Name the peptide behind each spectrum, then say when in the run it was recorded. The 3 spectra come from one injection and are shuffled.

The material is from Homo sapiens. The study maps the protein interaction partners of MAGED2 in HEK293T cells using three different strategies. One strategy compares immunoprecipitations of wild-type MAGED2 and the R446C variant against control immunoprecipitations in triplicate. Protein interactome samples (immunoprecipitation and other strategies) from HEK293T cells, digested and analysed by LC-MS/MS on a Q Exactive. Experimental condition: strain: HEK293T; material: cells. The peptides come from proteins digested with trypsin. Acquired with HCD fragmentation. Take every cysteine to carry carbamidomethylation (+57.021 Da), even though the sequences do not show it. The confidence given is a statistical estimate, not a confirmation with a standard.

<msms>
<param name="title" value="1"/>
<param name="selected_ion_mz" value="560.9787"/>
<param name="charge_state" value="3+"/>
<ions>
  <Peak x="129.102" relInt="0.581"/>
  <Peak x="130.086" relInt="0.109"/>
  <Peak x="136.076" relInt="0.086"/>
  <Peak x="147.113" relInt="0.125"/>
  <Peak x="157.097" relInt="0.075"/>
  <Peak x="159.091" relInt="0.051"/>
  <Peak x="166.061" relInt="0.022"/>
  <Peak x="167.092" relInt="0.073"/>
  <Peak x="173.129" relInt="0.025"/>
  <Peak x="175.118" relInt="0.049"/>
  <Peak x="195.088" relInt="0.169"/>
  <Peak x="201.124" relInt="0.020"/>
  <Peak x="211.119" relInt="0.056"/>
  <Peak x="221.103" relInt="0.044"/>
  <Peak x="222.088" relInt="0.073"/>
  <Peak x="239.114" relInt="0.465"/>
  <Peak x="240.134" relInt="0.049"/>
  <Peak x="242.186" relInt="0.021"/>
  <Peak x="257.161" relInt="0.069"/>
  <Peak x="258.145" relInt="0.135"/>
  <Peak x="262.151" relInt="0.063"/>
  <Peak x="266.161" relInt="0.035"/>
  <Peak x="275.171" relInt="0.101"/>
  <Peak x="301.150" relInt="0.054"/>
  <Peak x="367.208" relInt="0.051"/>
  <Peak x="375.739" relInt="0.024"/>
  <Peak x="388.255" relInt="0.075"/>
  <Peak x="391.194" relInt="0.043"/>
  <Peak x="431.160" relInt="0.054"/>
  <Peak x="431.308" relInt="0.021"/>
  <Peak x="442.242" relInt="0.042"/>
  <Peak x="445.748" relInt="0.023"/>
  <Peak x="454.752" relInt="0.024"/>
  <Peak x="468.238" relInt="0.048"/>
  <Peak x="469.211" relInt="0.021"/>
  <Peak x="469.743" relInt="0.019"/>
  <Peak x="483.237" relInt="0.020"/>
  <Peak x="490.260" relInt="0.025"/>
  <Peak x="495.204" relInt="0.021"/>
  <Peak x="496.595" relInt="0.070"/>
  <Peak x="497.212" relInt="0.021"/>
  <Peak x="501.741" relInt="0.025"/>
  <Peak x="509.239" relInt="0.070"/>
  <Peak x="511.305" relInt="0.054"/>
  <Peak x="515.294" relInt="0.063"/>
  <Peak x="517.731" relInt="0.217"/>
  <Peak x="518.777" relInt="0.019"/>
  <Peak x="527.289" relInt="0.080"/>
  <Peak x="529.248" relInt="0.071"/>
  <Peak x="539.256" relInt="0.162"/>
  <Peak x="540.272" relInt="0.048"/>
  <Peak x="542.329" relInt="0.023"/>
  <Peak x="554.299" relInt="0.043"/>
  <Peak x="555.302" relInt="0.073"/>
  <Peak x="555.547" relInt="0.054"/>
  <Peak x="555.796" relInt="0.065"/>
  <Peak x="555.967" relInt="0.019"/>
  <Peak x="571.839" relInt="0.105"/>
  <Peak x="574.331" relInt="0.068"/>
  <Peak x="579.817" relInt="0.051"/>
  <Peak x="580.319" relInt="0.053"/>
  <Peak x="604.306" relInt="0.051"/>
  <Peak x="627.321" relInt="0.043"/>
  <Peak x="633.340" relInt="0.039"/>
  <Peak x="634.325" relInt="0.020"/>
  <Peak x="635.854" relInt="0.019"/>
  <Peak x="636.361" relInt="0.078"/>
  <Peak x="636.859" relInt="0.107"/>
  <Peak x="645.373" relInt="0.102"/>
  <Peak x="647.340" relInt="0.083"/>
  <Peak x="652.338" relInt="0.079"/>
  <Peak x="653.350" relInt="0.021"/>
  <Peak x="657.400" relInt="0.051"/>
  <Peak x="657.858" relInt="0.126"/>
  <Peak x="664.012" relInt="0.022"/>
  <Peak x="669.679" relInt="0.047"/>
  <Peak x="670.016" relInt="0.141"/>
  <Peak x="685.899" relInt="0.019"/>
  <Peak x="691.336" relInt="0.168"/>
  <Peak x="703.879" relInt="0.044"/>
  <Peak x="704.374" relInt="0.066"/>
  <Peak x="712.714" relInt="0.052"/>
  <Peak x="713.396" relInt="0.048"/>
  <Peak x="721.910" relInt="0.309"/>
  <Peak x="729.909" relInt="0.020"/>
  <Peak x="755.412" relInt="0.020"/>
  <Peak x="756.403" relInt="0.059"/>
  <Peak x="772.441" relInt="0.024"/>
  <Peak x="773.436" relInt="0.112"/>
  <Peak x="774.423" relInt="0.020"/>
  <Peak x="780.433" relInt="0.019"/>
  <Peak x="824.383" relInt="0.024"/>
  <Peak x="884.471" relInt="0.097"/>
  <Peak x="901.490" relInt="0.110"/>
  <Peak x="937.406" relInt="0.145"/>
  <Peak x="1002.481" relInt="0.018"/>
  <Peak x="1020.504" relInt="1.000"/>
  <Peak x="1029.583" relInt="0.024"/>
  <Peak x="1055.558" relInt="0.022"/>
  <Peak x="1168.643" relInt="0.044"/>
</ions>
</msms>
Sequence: THKGDIKQQAWIQK
Confidence in the match: 99%
Interpreted peaks:
129.102  y1-18
130.086  y1-17
147.113  y1
159.091  immonium W
211.119  a2
221.103  b2-18
239.114  b2
257.161  y2-18
258.145  y2-17
275.171  y2
301.150  internal KGD
367.208  b3
388.255  y3
445.748  b8-18^2
454.752  b8^2
515.294  y8^2
518.777  b9^2
539.256  b5
554.299  b10^2
555.302  p-17^3
571.839  y9^2
574.331  y4
634.325  b6-18
645.373  y5
647.340  b11^2
652.338  b6
657.858  y11^2
703.879  b12^2
713.396  y12-17^2
721.910  y12^2
756.403  y6-17
773.436  y6
780.433  b7
884.471  y7-17
901.490  y7
1029.583  y8
Recorded at 31.2 min

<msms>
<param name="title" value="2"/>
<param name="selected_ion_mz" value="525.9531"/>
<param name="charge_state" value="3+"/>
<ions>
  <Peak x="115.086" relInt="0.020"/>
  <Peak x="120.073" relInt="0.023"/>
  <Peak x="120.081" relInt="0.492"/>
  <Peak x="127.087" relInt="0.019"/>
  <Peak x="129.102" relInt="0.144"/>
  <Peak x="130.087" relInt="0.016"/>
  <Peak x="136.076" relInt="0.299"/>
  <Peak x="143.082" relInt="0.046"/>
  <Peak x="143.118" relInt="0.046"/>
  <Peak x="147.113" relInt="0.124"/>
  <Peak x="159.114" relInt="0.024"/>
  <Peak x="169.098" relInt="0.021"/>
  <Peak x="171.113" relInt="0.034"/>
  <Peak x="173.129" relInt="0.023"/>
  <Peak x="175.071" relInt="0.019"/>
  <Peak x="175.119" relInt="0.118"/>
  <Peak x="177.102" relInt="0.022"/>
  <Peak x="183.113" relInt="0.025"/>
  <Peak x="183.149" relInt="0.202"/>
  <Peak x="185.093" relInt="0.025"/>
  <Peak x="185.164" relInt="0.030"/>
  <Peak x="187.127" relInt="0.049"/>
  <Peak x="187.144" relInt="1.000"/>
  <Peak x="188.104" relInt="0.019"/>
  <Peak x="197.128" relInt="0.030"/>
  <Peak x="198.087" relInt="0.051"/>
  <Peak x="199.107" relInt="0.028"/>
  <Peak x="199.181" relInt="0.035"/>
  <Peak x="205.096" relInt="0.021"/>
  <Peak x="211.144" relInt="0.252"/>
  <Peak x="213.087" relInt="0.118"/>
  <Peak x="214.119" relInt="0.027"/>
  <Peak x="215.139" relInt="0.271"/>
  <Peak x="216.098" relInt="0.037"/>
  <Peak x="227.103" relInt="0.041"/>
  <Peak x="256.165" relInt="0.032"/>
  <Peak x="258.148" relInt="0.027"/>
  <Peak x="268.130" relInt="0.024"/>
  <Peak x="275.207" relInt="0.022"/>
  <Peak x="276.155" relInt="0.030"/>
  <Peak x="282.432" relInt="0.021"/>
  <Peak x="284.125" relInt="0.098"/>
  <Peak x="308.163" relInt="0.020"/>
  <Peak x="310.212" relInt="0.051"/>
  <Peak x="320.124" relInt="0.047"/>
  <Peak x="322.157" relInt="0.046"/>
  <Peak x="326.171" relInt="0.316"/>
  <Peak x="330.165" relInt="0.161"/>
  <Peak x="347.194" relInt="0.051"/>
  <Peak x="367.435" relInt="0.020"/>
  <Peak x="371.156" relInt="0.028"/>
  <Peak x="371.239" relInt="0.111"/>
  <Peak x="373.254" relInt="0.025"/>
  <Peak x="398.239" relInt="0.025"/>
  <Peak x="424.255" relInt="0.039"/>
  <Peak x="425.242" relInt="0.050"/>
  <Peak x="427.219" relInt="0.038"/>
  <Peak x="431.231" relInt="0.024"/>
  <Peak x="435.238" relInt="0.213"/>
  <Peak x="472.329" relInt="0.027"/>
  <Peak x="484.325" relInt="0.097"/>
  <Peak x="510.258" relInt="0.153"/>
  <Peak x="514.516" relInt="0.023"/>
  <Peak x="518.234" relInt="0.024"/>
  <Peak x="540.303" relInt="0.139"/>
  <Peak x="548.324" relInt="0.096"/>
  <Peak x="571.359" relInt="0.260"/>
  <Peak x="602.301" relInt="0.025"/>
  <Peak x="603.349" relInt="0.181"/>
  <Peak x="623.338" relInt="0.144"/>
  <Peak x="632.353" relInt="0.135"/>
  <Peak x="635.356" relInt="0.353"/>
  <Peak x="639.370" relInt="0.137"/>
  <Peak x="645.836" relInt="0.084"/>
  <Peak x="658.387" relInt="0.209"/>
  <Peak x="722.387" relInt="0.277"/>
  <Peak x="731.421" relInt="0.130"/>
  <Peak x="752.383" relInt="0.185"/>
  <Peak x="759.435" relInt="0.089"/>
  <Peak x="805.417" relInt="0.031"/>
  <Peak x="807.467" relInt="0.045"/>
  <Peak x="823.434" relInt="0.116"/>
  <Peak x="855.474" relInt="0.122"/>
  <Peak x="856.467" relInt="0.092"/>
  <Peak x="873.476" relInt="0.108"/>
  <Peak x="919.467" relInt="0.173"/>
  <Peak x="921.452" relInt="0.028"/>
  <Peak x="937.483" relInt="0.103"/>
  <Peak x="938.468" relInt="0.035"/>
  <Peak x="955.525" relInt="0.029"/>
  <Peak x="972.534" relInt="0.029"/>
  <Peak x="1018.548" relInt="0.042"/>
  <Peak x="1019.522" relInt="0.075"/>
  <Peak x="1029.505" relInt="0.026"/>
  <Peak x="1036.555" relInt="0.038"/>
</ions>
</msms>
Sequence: TLDPLVNTSSLIM(ox)R
Confidence in the match: 99%
Interpreted peaks:
175.119  y1
187.144  a2
197.128  b2-18
215.139  b2
310.212  internal PLV
322.157  y2
326.171  internal LDP
330.165  b3
371.239  y3-64
424.255  internal PLVN
425.242  internal DPLV
427.219  b4
435.238  y3
484.325  y4-64
510.258  y9-17^2
540.303  b5
548.324  y4
571.359  y5-64
635.356  y5
639.370  b6
658.387  y6-64
722.387  y6
759.435  y7-64
805.417  y7-18
823.434  y7
873.476  y8-64
919.467  y8-18
937.483  y8
1018.548  y9-18
1019.522  y9-17
1036.555  y9
Recorded at 114.3 min

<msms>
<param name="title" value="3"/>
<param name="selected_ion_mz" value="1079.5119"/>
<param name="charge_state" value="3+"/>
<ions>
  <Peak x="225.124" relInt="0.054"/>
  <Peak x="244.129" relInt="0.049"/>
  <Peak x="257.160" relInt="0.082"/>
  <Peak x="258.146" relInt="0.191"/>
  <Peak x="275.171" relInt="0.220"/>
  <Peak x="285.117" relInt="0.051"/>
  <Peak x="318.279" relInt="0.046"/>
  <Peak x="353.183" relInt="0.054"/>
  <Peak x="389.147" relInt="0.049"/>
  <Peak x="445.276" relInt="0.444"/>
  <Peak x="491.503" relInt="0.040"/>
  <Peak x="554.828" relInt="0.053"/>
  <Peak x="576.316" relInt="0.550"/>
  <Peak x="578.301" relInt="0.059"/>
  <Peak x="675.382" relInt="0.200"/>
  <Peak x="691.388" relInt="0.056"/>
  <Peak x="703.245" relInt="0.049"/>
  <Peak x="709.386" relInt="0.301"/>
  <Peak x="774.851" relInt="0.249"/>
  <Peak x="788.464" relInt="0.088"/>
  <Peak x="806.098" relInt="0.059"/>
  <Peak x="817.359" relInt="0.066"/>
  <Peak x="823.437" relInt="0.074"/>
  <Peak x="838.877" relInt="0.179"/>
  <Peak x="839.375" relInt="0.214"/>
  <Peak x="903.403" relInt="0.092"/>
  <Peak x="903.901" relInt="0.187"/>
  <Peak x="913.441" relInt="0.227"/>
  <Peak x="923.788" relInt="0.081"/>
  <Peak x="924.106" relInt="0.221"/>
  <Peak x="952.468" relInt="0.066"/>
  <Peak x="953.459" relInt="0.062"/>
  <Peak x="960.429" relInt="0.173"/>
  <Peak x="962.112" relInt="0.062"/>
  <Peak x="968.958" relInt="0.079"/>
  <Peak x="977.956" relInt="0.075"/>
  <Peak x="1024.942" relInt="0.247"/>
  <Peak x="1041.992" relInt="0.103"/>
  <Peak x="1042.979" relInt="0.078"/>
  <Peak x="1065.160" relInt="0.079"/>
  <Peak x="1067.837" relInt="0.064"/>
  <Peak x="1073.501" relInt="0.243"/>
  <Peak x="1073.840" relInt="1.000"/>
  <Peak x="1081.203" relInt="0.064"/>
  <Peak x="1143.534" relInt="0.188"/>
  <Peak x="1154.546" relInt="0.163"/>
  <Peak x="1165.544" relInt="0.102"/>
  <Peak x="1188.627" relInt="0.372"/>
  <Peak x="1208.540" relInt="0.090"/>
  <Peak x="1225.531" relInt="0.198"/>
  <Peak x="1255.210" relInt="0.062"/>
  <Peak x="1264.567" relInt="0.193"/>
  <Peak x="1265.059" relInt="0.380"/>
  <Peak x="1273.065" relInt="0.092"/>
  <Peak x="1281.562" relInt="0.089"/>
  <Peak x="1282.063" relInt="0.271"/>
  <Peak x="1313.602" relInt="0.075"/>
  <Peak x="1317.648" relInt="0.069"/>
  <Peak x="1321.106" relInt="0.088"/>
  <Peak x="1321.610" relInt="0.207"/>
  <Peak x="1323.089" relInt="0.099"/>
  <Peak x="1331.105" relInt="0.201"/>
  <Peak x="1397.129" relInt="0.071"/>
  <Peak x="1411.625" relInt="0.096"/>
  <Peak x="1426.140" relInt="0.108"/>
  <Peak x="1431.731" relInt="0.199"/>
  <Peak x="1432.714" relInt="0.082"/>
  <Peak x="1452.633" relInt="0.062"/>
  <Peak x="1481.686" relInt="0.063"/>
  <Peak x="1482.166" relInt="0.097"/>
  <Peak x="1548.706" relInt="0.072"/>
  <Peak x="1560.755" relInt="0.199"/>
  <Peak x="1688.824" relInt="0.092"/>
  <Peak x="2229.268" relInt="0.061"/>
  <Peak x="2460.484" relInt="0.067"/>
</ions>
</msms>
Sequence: (pyro)-QLQDKLNESDEQHQENEGTNQLVMGIQK
Confidence in the match: 99%
Interpreted peaks:
225.124  b2
244.129  internal DK
257.160  y2-18
258.146  y2-17
275.171  y2
353.183  b3
445.276  y4
576.316  y5
578.301  b5-18
675.382  y6
691.388  b6-18
709.386  b6
774.851  b13^2
788.464  y7
823.437  b7
838.877  b14^2
839.375  b14^2 iso1
903.403  b15^2
903.901  b15^2 iso1
913.441  y16^2
952.468  b8
960.429  b16^2
962.112  y25^3
968.958  y17-17^2
1024.942  b17^2
1041.992  y18^2
1073.501  p-18^3
1073.840  p-17^3
1154.546  b10
1188.627  y11
1264.567  y22^2
1265.059  y22^2 iso1
1273.065  b22-17^2
1281.562  b22^2
1321.106  y23^2
1321.610  y23^2 iso1
1331.105  b23^2
1411.625  b12
1431.731  y13
1481.686  b26^2
1548.706  b13
1560.755  y14
1688.824  y15
Recorded at 94.4 min